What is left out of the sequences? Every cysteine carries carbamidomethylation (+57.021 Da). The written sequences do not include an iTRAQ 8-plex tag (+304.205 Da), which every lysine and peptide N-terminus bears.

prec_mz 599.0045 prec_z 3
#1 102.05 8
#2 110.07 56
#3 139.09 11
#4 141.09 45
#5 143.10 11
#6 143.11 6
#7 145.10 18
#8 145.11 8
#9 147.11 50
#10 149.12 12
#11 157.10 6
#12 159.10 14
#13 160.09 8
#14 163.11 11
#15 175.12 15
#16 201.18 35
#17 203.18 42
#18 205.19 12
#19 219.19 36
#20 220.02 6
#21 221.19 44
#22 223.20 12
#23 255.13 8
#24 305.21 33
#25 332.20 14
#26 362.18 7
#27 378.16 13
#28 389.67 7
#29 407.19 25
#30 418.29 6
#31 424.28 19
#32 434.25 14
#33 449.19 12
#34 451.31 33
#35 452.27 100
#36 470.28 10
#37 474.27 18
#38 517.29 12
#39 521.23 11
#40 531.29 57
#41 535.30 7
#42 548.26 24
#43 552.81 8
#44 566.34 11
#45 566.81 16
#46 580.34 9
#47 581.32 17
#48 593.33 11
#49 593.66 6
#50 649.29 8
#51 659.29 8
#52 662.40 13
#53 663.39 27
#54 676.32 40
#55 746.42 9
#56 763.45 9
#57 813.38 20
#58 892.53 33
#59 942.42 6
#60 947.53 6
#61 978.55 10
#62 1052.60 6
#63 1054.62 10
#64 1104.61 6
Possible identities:
1. RLCVNNAPDK (prob. 0.90)
Mass error: -6.4 ppm; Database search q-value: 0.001; Protein: Chitin-binding type-4 domain-containing protein (C7M84_002278, A0A423TRB7); Species: Penaeus vannamei; Termini: one end was not made by the enzyme
Annotation:
332.20 y3^2+
451.31 y1
474.27 b5^2+
531.29 b6^2+
566.34 y2
566.81 b7^2+
593.33 precursor-NH3^3+
663.39 y3
947.53 b5

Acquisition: The sample was sourced from Penaeus vannamei. Protease used: trypsin. The instrument was Q Exactive HF.